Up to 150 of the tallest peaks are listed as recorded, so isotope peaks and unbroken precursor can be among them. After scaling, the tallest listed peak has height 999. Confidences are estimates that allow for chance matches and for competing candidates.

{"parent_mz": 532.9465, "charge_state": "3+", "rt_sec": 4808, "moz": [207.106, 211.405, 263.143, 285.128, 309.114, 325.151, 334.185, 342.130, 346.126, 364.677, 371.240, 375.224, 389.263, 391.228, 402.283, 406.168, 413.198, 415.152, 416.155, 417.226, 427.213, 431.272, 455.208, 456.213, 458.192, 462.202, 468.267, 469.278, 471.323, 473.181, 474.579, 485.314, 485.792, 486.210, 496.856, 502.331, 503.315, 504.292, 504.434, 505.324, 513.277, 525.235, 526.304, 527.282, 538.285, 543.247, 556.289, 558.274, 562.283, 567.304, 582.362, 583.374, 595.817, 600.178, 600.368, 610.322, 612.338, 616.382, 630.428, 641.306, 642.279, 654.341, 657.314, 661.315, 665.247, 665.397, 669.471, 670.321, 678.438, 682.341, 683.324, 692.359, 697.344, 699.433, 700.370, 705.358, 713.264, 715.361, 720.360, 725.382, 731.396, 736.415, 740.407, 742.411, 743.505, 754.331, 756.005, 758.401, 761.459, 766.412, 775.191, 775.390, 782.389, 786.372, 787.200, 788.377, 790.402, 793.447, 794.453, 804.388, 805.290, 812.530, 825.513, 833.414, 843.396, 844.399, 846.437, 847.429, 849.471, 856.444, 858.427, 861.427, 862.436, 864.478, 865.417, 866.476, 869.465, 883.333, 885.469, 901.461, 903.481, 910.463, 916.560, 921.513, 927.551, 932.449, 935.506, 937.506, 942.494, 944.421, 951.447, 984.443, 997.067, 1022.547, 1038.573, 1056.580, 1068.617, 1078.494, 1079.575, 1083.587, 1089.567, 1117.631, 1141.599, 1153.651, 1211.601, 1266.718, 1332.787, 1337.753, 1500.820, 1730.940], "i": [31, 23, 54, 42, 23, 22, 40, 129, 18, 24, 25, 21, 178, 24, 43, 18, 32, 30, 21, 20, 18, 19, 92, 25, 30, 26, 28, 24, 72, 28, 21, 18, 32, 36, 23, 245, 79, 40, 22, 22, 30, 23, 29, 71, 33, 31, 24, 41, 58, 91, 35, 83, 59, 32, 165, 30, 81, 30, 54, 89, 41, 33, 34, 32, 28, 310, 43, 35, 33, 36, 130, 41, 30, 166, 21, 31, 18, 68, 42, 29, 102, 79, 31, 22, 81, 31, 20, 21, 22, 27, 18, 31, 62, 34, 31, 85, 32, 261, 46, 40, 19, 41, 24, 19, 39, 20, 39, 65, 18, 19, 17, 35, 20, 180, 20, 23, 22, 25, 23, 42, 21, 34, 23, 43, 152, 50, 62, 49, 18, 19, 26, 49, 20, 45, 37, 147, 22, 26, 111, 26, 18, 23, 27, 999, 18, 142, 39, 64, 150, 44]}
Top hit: SIIGM(ox)GTGAGAYILTR
Assignment confidence: confident
PTMs: oxidation on M5; Monoisotopic mass: 1595.8341 Da; Share of listed intensity explained: 20%; Cleavages seen: 8 of 15; Protein: Protein NDRG1 (NDRG1, Q92597); Organism: Homo sapiens; Observed mass: 1595.818 Da
Peak labels:
ion	m/z
y(4)	502.331
y(5)	665.397
y(7)	793.447
y(8)	864.478
y(9)	921.513
y(10)	1022.547
y(11)	1079.575
b(9)	804.388
b(10)	861.427
b(11)	932.449
y(3)-H2O	371.240
y(4)-NH3	485.314
y(9)-H2O	903.481
b(9)-H2O	786.372
b(10)-H2O	843.396
a(10)	833.414
parent-NH3³⁺	527.282
y(7) iso1	794.453
b(10)-H2O iso1	844.399
b(10) iso1	862.436

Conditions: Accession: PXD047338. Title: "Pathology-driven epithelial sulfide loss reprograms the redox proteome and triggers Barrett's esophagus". Taxon: Homo sapiens. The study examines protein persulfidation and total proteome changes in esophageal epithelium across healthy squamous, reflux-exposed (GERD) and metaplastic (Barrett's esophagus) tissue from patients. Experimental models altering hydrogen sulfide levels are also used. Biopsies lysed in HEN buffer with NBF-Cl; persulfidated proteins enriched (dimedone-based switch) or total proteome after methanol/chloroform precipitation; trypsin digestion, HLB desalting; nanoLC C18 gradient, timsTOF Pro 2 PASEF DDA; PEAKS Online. Conditions of this sample: material: esophageal biopsy. The sample was digested using trypsin. Source instrument: timsTOF Pro 2.